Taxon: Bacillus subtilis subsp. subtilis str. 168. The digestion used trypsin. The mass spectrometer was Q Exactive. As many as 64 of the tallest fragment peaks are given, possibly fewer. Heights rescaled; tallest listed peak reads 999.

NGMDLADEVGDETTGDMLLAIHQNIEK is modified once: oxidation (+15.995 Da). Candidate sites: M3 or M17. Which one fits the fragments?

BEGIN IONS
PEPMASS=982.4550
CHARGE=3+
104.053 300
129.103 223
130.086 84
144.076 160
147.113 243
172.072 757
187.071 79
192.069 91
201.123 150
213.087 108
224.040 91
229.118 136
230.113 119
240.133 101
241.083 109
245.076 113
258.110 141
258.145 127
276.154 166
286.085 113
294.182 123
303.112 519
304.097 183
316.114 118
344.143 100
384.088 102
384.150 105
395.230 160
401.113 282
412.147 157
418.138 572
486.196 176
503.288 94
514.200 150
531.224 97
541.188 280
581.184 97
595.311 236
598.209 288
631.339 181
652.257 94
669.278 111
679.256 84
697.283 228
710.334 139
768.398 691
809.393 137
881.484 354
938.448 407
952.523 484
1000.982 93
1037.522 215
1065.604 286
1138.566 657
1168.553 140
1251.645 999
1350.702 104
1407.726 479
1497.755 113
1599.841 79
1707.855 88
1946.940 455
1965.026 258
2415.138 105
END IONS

site: M17 | peptide: NGMDLADEVGDETTGDM(+15.99)LLAIHQNIEK. Checked against b3 at 303.112, b4 at 418.138 and y13 at 1497.755: M17 fits, no fit for M3.

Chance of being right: 99%
Matched peaks: 104.053 = imm. M | 129.103 = y1-H2O | 130.086 = y1-NH3 | 144.076 = a2 | 147.113 = y1 | 172.072 = b2 | 187.071 = int. AD | 201.123 = int. DL-CO | 229.118 = int. DL | 245.076 = int. DE | 258.145 = y2-H2O | 276.154 = y2 | 286.085 = b3-NH3 | 303.112 = b3 | 304.097 = int. GMD | 316.114 = int. ADE | 344.143 = int. DEV | 401.113 = b4-NH3 | 418.138 = b4 | 503.288 = y4 | 514.200 = b5-NH3 | 531.224 = b5 | 631.339 = y5 | 768.398 = y6 | 881.484 = y7 | 952.523 = y8 | 1000.982 = y18++ | 1065.604 = y9 | 1497.755 = y13 | 2415.138 = y22